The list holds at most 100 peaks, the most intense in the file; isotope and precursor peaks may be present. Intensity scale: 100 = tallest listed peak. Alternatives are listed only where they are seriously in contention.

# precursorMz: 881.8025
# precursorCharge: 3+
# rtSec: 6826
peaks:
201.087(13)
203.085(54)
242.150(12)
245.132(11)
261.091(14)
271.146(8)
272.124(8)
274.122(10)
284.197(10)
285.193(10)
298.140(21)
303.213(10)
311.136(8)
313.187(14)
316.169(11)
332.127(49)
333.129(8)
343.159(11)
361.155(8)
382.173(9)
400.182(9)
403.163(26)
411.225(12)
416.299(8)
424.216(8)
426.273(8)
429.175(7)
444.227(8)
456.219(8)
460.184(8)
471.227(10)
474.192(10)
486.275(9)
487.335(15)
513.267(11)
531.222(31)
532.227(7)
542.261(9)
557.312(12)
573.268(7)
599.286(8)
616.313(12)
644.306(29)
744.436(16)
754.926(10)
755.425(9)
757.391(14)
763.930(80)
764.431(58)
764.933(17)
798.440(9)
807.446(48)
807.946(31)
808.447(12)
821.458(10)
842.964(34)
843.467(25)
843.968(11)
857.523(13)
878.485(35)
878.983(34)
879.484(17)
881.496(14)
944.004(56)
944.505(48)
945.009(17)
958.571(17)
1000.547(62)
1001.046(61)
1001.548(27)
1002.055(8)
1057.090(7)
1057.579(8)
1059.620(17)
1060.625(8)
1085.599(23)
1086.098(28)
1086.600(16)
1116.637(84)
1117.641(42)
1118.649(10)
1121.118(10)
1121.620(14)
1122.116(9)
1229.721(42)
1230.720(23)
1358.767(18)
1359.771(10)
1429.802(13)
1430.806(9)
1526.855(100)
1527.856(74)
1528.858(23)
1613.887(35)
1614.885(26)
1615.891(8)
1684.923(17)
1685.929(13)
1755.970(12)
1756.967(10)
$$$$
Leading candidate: AMEAAGILMAASPAELGTTLQEALKR [very high, 99%]
Modified residues: none
Molecular formula: C113H195N31O37S2
Calculated mass: 2642.3772 Da
Precursor mass error: +3.2 ppm
Explained intensity: 90%
Protein match: Succinate--CoA ligase [ADP-forming] subunit alpha (sucD, Q1D6I8)
Species: Myxococcus xanthus
Observed mass: 2642.386 Da
Peak assignments: 1526.855 (y14) | 1116.637 (y10) | 763.930 (y14++) | 1527.856 (y14 13C) | 1000.547 (y19++) | 1001.046 (y19++ 13C) | 764.431 (y14++ 13C) | 944.004 (y18++) | 203.085 (b2) | 332.127 (b3) | 807.446 (y15++) | 944.505 (y18++ 13C) | 1117.641 (y10 13C) | 1229.721 (y11) | 878.485 (y17++) | 1613.887 (y15) | 842.964 (y16++) | 878.983 (y17++ 13C) | 807.946 (y15++ 13C) | 531.222 (b6) | 644.306 (b7) | 1086.098 (y21++ 13C) | 1001.548 (y19++ 13C2) | 403.163 (b4) | 1614.885 (y15 13C) | 843.467 (y16++ 13C) | 1085.599 (y21++) | 1230.720 (y11 13C) | 1528.858 (y14 13C2) | 298.140 (int PAE) | 1358.767 (y12) | 1059.620 (y9) | 879.484 (y17++ 13C2) | 945.009 (y18++ 13C2) | 1684.923 (y16) | 764.933 (y14++ 13C2) | 958.571 (y8) | 1086.600 (y21++ 13C2) | 744.436 (y6) | 487.335 (y4) | 313.187 (int AAGI) | 757.391 (b8) | 261.091 (int ME) | 1121.620 (y22++ 13C) | 1685.929 (y16 13C) | 1429.802 (y13) | 201.087 (int EA) | 857.523 (y7) | 411.225 (int PAEL) | 808.447 (y15++ 13C2) | 242.150 (int LQ) | 1755.970 (y17) | 616.313 (a7) | 316.169 (int LMA) | 245.132 (int LM) | 843.968 (y16++ 13C2) | 1359.771 (y12 13C) | 1756.967 (y17 13C) | 274.122 (int MAA) | 303.213 (y2) | 1121.118 (y22++) | 754.926 (y14-H2O++) | 284.197 (int GIL) | 1118.649 (y10 13C2) | 1430.806 (y13 13C) | 1122.116 (y22++ 13C2) | 798.440 (y15-H2O++) | 755.425 (y14-H2O++ 13C) | 272.124 (int EAA) | 1615.891 (y15 13C2) | 416.299 (y3) | 361.155 (int MAAS) | 1060.625 (y9 13C) | 1002.055 (y19++ 13C3) | 333.129 (b3 13C) | 532.227 (b6 13C) | 1057.090 (y20++)

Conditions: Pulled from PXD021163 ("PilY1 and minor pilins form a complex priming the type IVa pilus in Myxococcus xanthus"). The sample derives from Myxococcus xanthus DK 1622. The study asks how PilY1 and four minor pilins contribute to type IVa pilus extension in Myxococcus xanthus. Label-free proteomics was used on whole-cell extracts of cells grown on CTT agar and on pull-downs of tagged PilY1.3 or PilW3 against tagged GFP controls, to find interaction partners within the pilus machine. Sample conditions: strain: DK1622 derivative. Cleavage enzyme: trypsin. Acquisition was done on Q Exactive.